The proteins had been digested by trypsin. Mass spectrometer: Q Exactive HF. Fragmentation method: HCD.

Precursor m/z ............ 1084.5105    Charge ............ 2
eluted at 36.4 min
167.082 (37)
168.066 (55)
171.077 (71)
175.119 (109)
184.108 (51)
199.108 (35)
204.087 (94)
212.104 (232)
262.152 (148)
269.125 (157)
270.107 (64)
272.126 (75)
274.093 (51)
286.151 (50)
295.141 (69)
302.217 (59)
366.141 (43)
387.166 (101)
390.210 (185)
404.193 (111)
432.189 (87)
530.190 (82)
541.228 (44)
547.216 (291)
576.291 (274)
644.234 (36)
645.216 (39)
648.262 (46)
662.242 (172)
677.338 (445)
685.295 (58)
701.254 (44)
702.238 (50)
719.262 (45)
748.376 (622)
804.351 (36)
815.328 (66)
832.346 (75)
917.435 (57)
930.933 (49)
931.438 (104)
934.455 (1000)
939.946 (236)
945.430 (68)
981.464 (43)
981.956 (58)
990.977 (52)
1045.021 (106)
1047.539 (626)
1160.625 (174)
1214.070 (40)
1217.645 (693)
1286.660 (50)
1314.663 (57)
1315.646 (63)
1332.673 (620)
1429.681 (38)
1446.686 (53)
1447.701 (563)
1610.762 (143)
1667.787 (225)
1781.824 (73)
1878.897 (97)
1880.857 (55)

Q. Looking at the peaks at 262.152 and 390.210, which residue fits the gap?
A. The peaks are 128.058 apart, matching glutamine (Q) with residue mass 128.059.

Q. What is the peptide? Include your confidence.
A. TSTPNGYDN[Deamidated]GIIWATWQSR [0.99]

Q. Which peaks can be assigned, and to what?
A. 171.077 = b2-H2O, 175.119 = y1, 184.108 = internal-PN-CO, 199.108 = internal-TP, 212.104 = internal-PN, 262.152 = y2, 269.125 = internal-PNG, 272.126 = b3-H2O, 390.210 = y3, 432.189 = internal-PNGY, 541.228 = b6-NH3, 547.216 = internal-PNGYD, 576.291 = y4, 662.242 = internal-PNGYDN[Deamidated], 677.338 = y5, 748.376 = y6, 917.435 = y7-NH3, 930.933 = y16-H2O²⁺, 931.438 = y16-NH3²⁺, 934.455 = y7, 939.946 = y16²⁺, 981.464 = y17-H2O²⁺, 981.956 = y17-NH3²⁺, 1047.539 = y8, 1160.625 = y9, 1217.645 = y10, 1314.663 = y11-H2O, 1315.646 = y11-NH3, 1332.673 = y11, 1429.681 = y12-H2O, 1447.701 = y12, 1610.762 = y13, 1667.787 = y14, 1781.824 = y15, 1878.897 = y16

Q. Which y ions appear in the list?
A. y1, y2, y3, y4, y5, y6, y7, y8, y9, y10, y11, y12, y13, y14, y15 and y16.